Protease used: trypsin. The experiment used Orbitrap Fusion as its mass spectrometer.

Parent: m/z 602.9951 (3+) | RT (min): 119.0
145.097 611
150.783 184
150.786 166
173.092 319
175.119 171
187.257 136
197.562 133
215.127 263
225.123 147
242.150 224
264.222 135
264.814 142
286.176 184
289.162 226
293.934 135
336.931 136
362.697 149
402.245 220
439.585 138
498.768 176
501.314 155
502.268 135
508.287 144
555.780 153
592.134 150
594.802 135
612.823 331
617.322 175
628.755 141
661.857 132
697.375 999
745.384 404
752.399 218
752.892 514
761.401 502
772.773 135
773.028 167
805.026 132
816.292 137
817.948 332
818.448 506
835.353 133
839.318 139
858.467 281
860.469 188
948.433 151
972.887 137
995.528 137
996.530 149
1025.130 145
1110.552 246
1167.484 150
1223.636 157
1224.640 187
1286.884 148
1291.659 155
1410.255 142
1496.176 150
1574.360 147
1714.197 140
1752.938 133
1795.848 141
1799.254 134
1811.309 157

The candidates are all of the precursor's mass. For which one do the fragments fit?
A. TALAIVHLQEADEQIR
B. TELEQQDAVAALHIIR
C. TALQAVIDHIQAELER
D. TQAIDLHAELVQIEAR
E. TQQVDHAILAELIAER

C. Matches (b and y ions) = 5 for A, 1 for B, 14 for C, 2 for D and 2 for E.

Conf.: firm, 99%
Matched peaks: {"y_1": 175.119, "y_5": 617.322, "y_6": 745.384, "y_7": 858.467, "y_8": 995.528, "y_9": 1110.552, "y_9++": 555.780, "y_10": 1223.636, "y_11++": 661.857, "y_12++": 697.375, "y_13++": 761.401, "y_14++": 817.948, "b_2": 173.092, "b_3": 286.176, "y_13-NH3++": 752.892, "a_2": 145.097, "internal-LQ": 242.150, "y_14++ isotope": 818.448, "y_8 isotope": 996.530, "y_10 isotope": 1224.640}